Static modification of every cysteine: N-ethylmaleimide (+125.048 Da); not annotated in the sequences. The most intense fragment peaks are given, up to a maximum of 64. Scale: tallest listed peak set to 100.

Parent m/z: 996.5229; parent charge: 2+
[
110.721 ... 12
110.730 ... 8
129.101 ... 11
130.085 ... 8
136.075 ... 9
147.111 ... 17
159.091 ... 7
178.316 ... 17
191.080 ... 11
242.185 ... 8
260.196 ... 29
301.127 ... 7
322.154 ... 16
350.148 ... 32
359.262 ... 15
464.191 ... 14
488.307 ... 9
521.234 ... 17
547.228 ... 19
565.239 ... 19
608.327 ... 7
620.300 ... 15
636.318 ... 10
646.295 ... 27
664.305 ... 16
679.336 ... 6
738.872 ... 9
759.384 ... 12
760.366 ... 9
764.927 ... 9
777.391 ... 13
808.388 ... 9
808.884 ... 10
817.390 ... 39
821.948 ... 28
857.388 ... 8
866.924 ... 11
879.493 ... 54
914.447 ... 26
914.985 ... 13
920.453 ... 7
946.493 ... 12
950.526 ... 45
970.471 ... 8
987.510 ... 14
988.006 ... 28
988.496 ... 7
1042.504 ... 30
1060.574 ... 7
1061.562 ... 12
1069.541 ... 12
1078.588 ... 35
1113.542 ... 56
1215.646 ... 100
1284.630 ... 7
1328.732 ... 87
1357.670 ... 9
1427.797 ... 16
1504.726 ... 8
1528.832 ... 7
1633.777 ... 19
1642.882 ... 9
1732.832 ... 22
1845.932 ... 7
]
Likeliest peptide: YWNTVIHQAPFFEVIK (0.99)
Mods: none; Calculated monoisotopic mass: 1991.0305 Da; Precursor mass error: +0.4 ppm; Intensity explained: 89%; Cleavages seen: 14 of 15; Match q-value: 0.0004; Precursor neutral mass: 1991.031 Da; Residues whose order the peaks leave open: P10-F11
Assignments: 129.101 (y(1)-H2O); 130.085 (y(1)-NH3); 136.075 (immonium Y); 147.111 (y(1)); 159.091 (immonium W); 242.185 (y(2)-H2O); 260.196 (y(2)); 301.127 (internal WN); 322.154 (a(2)); 350.148 (b(2)); 359.262 (y(3)); 464.191 (b(3)); 488.307 (y(4)); 521.234 (internal PFFE); 547.228 (b(4)-H2O); 565.239 (b(4)); 608.327 (y(10) 2+); 620.300 (internal PFFEV); 646.295 (b(5)-H2O); 664.305 (b(5)); 679.336 (b(11) 2+); 759.384 (b(6)-H2O); 760.366 (b(6)-NH3); 764.927 (y(13) 2+); 777.391 (b(6)); 808.388 (b(13)-H2O 2+); 808.884 (b(13)-NH3 2+); 817.390 (b(13) 2+); 821.948 (y(14) 2+); 866.924 (b(14) 2+); 879.493 (y(7)); 914.447 (b(7)); 914.985 (y(15) 2+); 950.526 (y(8)); 987.510 (precursor-H2O 2+); 988.006 (precursor-NH3 2+); 1042.504 (b(8)); 1060.574 (y(9)-H2O); 1061.562 (y(9)-NH3); 1078.588 (y(9)); 1113.542 (b(9)); 1215.646 (y(10)); 1328.732 (y(11)); 1357.670 (b(11)); 1427.797 (y(12)); 1504.726 (b(12)); 1528.832 (y(13)); 1633.777 (b(13)); 1642.882 (y(14)); 1732.832 (b(14)); 1845.932 (b(15))

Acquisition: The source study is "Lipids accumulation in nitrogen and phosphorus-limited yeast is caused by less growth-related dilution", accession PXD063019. The study's record names Yarrowia lipolytica and Rhodotorula toruloides. Recorded for this sample: strain: IFO0880; material: cells; method: label-free data-dependent acquisition, Orbitrap Fusion Lumos. The sample was digested using trypsin. Ions fragmented via HCD.